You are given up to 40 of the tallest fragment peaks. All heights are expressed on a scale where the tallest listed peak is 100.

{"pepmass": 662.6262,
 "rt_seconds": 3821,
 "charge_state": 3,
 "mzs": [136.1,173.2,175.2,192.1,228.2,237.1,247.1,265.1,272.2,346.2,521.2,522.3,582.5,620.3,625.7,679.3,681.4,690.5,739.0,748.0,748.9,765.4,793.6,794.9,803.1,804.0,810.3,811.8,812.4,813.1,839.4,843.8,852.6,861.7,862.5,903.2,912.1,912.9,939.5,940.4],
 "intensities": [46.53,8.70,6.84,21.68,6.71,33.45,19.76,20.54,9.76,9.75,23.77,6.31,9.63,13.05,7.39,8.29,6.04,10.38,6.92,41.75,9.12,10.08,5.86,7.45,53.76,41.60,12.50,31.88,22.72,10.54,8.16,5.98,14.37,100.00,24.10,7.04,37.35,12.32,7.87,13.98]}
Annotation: 175.2 = y1; 521.2 = y4; 620.3 = y5; 810.3 = y6; 939.5 = y7; 582.5 = y9++; 625.7 = y10++; 690.5 = y11++; 748.0 = y12++; 811.8 = y13++; 861.7 = y14++; 912.1 = y15++; 265.1 = b2; 681.4 = y11-H2O++; 739.0 = y12-H2O++; 852.6 = y14-H2O++; 247.1 = b2-H2O; 346.2 = b3-H2O; 237.1 = a2; 136.1 = immonium Y; 522.3 = y4 isotope
Proposed peptide: YTVQDESHSEW[Trp->Kynurenin]VSC[Carbamidomethyl]VR 0.90
Mods: oxidation to kynurenine on W11 and carbamidomethylation on C14
Formula: C83H124N24O31S
Precursor error: -0.9 ppm
Bond coverage: 12 of 15
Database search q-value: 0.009
Source protein: Small ribosomal subunit protein RACK1 (Rack1, P68040)
Protein's organism: Mus musculus
Neutral mass: 1984.857 Da

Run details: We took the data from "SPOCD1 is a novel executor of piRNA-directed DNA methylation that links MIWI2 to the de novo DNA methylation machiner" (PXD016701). The sample analysed here came from Mus musculus. Recorded for this sample: material: foetal testis; time: embryonic day 16.5; genotype: wild type; treatment: benzonase; extract: anti-HA immunoprecipitation. Protease used: trypsin. Which instrument and fragmentation? Orbitrap Fusion Lumos and HCD. The fragment scans are low resolution (about ±0.5 m/z).